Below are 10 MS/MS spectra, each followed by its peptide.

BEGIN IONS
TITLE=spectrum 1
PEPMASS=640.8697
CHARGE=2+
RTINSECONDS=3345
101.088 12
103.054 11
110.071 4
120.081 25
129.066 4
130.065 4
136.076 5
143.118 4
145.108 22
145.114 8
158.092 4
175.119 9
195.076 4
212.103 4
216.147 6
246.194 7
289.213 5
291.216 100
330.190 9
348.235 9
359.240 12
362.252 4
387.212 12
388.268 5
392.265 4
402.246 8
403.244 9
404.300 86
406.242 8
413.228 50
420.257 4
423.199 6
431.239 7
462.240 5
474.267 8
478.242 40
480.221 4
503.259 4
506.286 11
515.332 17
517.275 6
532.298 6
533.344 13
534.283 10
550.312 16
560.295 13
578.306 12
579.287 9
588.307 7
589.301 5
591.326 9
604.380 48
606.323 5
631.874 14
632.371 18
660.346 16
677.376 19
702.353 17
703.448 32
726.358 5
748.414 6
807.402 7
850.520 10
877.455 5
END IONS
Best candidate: (itraq4)-ANTFVAELK(itraq4)
Reliability: 0.90
Molecular formula: C53[13C]6H97N13[15N]2O16
Peak labels:
291.216 → y1
404.300 → y2
533.344 → y3
604.380 → y4
703.448 → y5
850.520 → y6
216.147 → b1
330.190 → b2
431.239 → b3
578.306 → b4
677.376 → b5
748.414 → b6
877.455 → b7
515.332 → y3-18
413.228 → b3-18
560.295 → b4-18
660.346 → b5-17
403.244 → a3
550.312 → a4
631.874 → precursor-18^2
632.371 → precursor-17^2
462.240 → internal-NTFV
120.081 → immonium F
145.108 → cleaved tag

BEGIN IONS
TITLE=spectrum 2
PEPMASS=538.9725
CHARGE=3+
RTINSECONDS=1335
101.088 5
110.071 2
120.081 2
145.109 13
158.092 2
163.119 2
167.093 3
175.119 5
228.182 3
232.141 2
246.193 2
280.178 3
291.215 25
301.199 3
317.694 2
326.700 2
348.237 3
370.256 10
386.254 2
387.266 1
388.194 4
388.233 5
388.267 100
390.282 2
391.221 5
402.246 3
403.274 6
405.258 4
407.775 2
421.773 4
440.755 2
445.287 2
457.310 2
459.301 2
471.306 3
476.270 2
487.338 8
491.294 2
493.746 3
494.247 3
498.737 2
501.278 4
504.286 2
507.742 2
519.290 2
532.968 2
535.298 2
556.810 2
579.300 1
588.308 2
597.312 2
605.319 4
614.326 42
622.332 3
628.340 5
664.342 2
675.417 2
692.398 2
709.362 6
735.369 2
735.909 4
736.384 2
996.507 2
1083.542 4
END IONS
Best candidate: (itraq4)-SSSISSFK(itraq4)DPK(itraq4)
Reliability: 0.99
Molecular formula: C63[13C]9H119N16[15N]3O22
Peak labels:
291.215 → y1
388.267 → y2
232.141 → b1
519.290 → b4
556.810 → b8^2
614.326 → b9^2
370.256 → y2-18
388.194 → b3-18
501.278 → b4-18
588.308 → b5-18
605.319 → b9-18^2
491.294 → a4
532.968 → precursor-18^3
388.233 → internal-K(itraq4)D
535.298 → internal-FK(itraq4)D
622.332 → internal-SFK(itraq4)D
120.081 → immonium F
145.109 → cleaved tag

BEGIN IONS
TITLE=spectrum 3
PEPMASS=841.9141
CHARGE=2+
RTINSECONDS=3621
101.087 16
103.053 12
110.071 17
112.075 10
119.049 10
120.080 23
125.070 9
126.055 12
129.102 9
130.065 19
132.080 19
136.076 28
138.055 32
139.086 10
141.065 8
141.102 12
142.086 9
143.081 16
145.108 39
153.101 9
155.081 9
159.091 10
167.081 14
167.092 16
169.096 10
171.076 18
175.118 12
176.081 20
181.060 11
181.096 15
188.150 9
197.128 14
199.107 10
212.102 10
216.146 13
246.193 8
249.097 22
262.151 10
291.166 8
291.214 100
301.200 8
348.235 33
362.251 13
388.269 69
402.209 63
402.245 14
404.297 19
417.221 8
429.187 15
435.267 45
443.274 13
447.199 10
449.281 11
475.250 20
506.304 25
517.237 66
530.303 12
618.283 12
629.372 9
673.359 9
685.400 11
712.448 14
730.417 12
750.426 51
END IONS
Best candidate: (itraq4)-AADDTWEPFASGK(itraq4)
Reliability: 0.99
Molecular formula: C70[13C]6H111N17[15N]2O24
Peak labels:
291.214 → y1
348.235 → y2
435.267 → y3
506.304 → y4
750.426 → y6
216.146 → b1
402.209 → b3
517.237 → b4
618.283 → b5
188.150 → a1
120.080 → immonium F
159.091 → immonium W
145.108 → cleaved tag

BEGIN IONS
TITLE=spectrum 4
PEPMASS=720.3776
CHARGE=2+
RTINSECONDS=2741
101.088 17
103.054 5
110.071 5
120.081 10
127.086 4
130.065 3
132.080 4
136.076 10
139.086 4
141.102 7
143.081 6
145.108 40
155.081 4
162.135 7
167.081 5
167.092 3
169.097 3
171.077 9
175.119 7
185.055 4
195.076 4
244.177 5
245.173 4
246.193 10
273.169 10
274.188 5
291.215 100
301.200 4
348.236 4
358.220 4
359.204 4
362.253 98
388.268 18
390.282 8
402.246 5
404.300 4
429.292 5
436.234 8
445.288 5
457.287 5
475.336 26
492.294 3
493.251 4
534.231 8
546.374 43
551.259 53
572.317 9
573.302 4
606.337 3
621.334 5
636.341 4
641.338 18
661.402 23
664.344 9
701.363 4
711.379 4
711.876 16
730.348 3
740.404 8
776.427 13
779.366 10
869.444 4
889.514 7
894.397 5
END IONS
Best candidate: (itraq4)-QYDIDDAIAK(itraq4)
Reliability: 0.99
Molecular formula: C58[13C]6H102N14[15N]2O21
Peak labels:
291.215 → y1
362.253 → y2
475.336 → y3
546.374 → y4
661.402 → y5
776.427 → y6
889.514 → y7
273.169 → b1
436.234 → b2
551.259 → b3
664.344 → b4
779.366 → b5
894.397 → b6
274.188 → y1-17
534.231 → b3-17
245.173 → a1
711.379 → precursor-18^2
711.876 → precursor-17^2
136.076 → immonium Y
145.108 → cleaved tag

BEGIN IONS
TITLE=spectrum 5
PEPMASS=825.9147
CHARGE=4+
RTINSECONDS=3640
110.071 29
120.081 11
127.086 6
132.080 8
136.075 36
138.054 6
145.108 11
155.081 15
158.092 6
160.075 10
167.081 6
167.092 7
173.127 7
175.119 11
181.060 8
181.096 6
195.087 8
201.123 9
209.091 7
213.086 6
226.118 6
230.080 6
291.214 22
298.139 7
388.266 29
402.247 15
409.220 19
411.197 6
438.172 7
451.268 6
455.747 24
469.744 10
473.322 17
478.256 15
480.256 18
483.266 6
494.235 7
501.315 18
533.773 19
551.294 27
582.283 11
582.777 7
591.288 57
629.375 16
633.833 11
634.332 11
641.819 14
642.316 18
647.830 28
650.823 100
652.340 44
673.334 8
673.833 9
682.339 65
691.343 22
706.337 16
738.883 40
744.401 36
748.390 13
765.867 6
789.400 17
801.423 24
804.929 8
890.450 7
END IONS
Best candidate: (itraq4)-LSGVQDGHQDISLLYTEPGAGQTHTAASFR
Reliability: 0.99
Molecular formula: C140[13C]3H222N41[15N]O48
Peak labels:
175.119 → y1
409.220 → y3
480.256 → y4
551.294 → y5
652.340 → y6
789.400 → y7
890.450 → y8
650.823 → y13^2
765.867 → y15^2
402.247 → b3
501.315 → b4
629.375 → b5
744.401 → b6
801.423 → b7
469.744 → b8^2
533.773 → b9^2
591.288 → b10^2
647.830 → b11^2
691.343 → b12^2
158.092 → y1-17
634.332 → y6-18
641.819 → y13-18^2
706.337 → y14-18^2
582.283 → b10-18^2
582.777 → b10-17^2
682.339 → b12-18^2
738.883 → b13-18^2
473.322 → a4
127.086 → internal-PG-28
155.081 → internal-PG
167.092 → internal-GH-28
173.127 → internal-IS-28
195.087 → internal-GH
201.123 → internal-IS
226.118 → internal-PGA
411.197 → internal-THTA
438.172 → internal-QDGH
494.235 → internal-HQDI
110.071 → immonium H
120.081 → immonium F
136.075 → immonium Y
145.108 → cleaved tag
642.316 → y13-18^2 iso1

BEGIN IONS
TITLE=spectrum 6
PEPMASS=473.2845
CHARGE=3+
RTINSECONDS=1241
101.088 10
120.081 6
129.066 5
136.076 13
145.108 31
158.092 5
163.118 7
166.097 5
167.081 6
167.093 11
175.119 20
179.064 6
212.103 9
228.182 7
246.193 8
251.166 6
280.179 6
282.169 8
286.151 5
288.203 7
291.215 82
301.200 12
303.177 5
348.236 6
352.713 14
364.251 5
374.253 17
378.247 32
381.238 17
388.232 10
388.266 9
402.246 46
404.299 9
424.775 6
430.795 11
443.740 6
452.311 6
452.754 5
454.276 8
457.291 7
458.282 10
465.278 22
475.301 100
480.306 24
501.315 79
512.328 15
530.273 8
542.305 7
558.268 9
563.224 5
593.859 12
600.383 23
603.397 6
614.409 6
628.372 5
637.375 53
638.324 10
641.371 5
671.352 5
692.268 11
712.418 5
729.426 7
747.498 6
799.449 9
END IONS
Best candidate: (itraq4)-SYYLK(itraq4)PSK(itraq4)
Reliability: 0.99
Molecular formula: C59[13C]9H108N13[15N]3O16
Peak labels:
291.215 → y1
378.247 → y2
475.301 → y3
747.498 → y4
374.253 → y4^2
430.795 → y5^2
512.328 → y6^2
593.859 → y7^2
558.268 → b3
671.352 → b4
457.291 → y3-18
530.273 → a3
712.418 → internal-YYLK(itraq4)
136.076 → immonium Y
145.108 → cleaved tag

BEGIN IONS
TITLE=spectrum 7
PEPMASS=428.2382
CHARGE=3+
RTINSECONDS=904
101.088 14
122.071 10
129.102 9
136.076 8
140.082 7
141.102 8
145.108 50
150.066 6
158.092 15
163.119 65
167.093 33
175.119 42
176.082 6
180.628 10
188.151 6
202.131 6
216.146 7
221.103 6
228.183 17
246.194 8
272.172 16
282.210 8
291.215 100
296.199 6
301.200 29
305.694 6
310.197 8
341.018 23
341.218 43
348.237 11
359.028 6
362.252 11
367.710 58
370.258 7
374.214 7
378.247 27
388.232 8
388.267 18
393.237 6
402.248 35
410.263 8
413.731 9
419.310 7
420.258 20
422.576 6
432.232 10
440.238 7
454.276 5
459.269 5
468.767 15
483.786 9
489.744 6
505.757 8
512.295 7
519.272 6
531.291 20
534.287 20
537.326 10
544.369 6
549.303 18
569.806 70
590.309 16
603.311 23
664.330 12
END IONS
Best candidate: (itraq4)-AMK(itraq4)DEEK(itraq4)
Reliability: 0.99
Molecular formula: C46[13C]9H95N12[15N]3O17S
Peak labels:
291.215 → y1
420.258 → y2
549.303 → y3
664.330 → y4
468.767 → y5^2
534.287 → y6^2
216.146 → b1
310.197 → b3^2
367.710 → b4^2
432.232 → b5^2
402.248 → y2-18
531.291 → y3-18
188.151 → a1
519.272 → internal-MK(itraq4)D
145.108 → cleaved tag

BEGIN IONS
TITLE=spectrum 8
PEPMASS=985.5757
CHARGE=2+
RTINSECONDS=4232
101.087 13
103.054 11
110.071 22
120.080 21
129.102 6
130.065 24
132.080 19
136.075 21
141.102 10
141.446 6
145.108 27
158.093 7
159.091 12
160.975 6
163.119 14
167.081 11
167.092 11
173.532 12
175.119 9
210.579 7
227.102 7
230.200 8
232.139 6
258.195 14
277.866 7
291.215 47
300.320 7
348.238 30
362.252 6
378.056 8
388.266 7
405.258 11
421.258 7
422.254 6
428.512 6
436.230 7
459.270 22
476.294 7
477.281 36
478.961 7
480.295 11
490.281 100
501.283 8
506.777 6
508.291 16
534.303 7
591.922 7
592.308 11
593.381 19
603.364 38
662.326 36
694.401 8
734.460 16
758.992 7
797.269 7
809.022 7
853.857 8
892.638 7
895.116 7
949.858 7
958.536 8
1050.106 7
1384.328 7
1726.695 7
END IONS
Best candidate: (itraq4)-LYSILGTTLK(itraq4)DEGK(itraq4)
Reliability: 0.99
Molecular formula: C81[13C]9H152N19[15N]3O26
Peak labels:
291.215 → y1
348.238 → y2
477.281 → y3
592.308 → y4
258.195 → b1
421.258 → b2
508.291 → b3
734.460 → b5
459.270 → y3-18
490.281 → b3-18
603.364 → b4-18
230.200 → a1
480.295 → a3
136.075 → immonium Y

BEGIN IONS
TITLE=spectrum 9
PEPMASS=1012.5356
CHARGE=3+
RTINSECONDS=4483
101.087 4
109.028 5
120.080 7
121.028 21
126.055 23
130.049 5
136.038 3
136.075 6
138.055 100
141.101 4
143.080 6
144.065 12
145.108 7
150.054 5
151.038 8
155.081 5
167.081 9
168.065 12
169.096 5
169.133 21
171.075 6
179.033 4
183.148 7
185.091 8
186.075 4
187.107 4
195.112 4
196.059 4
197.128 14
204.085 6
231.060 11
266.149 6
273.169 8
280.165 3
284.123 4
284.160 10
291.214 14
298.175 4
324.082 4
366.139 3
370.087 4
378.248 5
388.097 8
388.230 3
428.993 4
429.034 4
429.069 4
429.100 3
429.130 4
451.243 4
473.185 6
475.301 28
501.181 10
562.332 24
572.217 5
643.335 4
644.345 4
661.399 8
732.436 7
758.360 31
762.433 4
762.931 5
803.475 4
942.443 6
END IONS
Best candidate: (itraq4)-QPSWDPSPVSSTVPAPSPLSAAAVSPSK(itraq4)
Reliability: 0.90
Molecular formula: C130[13C]6H215N33[15N]2O43
Peak labels:
291.214 → y1
378.248 → y2
475.301 → y3
562.332 → y4
661.399 → y5
732.436 → y6
803.475 → y7
762.433 → y15^2
273.169 → b1
643.335 → b4
758.360 → b5
942.443 → b7
266.149 → internal-PAP
280.165 → internal-TVP-18
284.160 → internal-SPV
298.175 → internal-TVP
145.108 → cleaved tag
762.931 → y15^2 iso1

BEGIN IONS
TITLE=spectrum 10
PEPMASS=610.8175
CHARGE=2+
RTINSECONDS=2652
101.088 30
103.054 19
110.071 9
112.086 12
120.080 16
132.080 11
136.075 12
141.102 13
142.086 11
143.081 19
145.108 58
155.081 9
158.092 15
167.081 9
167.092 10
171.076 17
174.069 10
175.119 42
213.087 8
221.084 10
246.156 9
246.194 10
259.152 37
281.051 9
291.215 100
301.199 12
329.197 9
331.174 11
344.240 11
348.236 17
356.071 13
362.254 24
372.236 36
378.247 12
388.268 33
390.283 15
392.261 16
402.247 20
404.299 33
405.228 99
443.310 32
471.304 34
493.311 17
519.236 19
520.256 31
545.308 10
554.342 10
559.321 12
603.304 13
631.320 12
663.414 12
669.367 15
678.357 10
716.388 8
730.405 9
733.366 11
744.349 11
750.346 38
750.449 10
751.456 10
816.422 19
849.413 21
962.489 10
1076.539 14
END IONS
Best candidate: (itraq4)-NLVTEDVMR
Reliability: 0.90
Molecular formula: C48[13C]3H89N14[15N]O17S
Peak labels:
175.119 → y1
405.228 → y3
520.256 → y4
750.346 → y6
849.413 → y7
962.489 → y8
259.152 → b1
372.236 → b2
471.304 → b3
816.422 → b6
158.092 → y1-17
554.342 → b4-18
344.240 → a2
443.310 → a3
112.086 → immonium R-17
145.108 → cleaved tag

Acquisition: Sample species: Homo sapiens. Pooled tissue disrupted in liquid nitrogen, lysed in 0.5% SDS/100 mM TEAB, BCA assay; serum pooled and depleted with MARS-14 column; iTRAQ labelling; LC-MS/MS on LTQ Orbitrap. Recorded for this sample: material: brain vessel tissue; groups in itraq mix: control and three intracranial aneurysm subgroups (pooled). Digestion was done with trypsin. For these measurements the instrument was LTQ Orbitrap and fragmentation was done by HCD.